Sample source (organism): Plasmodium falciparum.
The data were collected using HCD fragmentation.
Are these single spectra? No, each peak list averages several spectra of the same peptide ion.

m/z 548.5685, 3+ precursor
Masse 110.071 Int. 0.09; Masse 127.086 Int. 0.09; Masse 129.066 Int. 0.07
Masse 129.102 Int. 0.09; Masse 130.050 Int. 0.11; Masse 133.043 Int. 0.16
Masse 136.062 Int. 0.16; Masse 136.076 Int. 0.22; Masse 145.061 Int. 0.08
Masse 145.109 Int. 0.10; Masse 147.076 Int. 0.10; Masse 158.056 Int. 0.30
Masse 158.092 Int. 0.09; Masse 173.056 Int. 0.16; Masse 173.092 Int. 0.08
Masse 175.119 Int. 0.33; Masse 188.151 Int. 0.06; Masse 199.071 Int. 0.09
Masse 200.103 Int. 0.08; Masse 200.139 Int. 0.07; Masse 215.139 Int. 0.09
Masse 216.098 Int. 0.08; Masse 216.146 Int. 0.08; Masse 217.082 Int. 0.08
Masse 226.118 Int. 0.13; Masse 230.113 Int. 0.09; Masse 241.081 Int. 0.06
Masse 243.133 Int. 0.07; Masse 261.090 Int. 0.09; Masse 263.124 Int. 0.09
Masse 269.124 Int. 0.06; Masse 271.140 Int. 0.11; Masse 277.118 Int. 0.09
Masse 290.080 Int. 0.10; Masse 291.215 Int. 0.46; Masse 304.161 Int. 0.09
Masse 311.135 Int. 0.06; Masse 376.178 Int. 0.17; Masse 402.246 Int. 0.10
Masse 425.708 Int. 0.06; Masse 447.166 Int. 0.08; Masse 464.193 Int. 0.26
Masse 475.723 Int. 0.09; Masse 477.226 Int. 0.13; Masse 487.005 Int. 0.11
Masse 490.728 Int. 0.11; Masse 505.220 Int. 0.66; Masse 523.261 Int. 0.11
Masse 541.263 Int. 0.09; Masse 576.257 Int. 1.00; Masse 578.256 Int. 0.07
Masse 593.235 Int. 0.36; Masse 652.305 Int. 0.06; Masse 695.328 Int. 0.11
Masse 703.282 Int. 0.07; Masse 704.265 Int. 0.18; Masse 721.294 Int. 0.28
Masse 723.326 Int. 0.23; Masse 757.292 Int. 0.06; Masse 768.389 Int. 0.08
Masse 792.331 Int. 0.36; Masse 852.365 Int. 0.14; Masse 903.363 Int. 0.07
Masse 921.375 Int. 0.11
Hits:
1) (+144.10)-AC(+57.02)EAFEAQEC(+57.02)ER - firm, 99%
Modifications: an iTRAQ 4-plex tag on the N-terminus, carbamidomethylation on C2 and carbamidomethylation on C10 | Share of listed intensity explained: 57% | Backbone bonds with an ion: 11 of 11 | Order not fixed by the main ion series: none
Ion assignments: 576.257 is b4; 505.220 is b3; 593.235 is y4; 792.331 is y6; 175.119 is y1; 721.294 is y5; 464.193 is y3; 723.326 is b5; 704.265 is y5-NH3; 376.178 is b2; 133.043 is Imm-C(cam); 852.365 is b6; 477.226 is a3; 695.328 is a5; 921.375 is y7; 145.109 is whole tag; 290.080 is C(+57.02)E internal; 277.118 is FE internal; 304.161 is y2; 158.092 is y1-NH3; 447.166 is y3-NH3; 216.146 is b1; 200.103 is AQ internal; 903.363 is y7-H2O; 703.282 is y5-H2O; 188.151 is a1